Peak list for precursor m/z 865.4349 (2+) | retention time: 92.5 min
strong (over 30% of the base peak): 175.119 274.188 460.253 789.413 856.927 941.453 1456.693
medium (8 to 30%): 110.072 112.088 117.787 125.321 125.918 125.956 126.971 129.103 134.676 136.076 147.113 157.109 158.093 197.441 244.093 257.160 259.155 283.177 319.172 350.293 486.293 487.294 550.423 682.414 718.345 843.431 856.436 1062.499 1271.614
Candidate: RFNLHTGDSIEGEVR, high
Modified residues: none | Precursor mass error: +0.5 ppm | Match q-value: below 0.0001 | Organism: Bordetella bronchiseptica | Precursor neutral mass: 1728.855 Da | Order taken from the database: R1-H5, T6-D8, S9-E11, G12-E13
What each peak is: 274.188 y2; 175.119 y1; 789.413 y7; 941.453 b8; 460.253 y4; 856.927 parent-NH3++; 1456.693 b13; 110.072 imm(H); 157.109 y1-H2O; 1062.499 y10; 257.160 y2-NH3; 856.436 parent-H2O++; 158.093 y1-NH3; 112.088 imm(R-NH3)

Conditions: The sample comes from Bordetella bronchiseptica. Sample details: material: cells; medium: Stainer-Scholte medium. The protein sample was treated with trypsin for digestion. Source instrument: Q Exactive.